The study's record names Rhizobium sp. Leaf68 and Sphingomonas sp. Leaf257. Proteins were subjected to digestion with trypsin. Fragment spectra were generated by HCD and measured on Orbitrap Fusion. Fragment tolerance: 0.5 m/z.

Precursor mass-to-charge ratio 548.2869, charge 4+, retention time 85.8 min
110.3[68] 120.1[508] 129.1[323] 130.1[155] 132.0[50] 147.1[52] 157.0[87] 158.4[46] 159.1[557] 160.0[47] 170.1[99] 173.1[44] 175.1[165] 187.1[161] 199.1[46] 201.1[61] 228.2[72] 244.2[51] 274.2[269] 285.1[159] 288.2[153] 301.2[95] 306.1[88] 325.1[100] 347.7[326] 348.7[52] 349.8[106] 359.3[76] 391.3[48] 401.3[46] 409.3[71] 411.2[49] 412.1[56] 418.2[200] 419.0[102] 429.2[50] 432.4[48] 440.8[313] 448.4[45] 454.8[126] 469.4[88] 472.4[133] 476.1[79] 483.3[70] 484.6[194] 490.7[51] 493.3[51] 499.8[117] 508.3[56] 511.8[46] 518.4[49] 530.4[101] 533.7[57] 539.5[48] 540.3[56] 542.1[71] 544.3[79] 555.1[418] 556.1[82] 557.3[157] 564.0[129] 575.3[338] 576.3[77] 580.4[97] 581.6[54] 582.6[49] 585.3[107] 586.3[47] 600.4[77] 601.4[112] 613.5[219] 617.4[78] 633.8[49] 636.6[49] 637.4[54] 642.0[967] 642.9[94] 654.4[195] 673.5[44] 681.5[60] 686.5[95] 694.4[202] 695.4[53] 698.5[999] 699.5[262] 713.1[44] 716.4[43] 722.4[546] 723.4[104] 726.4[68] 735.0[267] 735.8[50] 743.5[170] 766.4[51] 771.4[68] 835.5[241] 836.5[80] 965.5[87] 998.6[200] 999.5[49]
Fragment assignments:
175.1,y1
288.2,y2
359.3,y3
472.4,y4
601.4,y5
698.5,y6
349.8,y6(2+)
835.5,y7
998.6,y8
499.8,y8(2+)
564.0,y9(2+)
613.5,y10(2+)
642.0,y11(2+)
735.0,y12(2+)
575.3,b5
722.4,b6
454.8,b7(2+)
965.5,b8
557.3,b5-H2O
391.3,a3
694.4,a6
110.3,imm. H
120.1,imm. F
159.1,imm. W
576.3,b5 isotope
699.5,y6 isotope
723.4,b6 isotope
836.5,y7 isotope
Possible identities: {"FDRGVFWGVQYHPELALR": 0.99}
Chemical formula: C104H148N28O25 | Calculated mass: 2189.1170 Da | Precursor error: +0.7 ppm | Explained intensity: 51% | Source protein: Type 1 glutamine amidotransferase (N4G62_00295, A0ABU5LKK5) | Position in protein: 187-204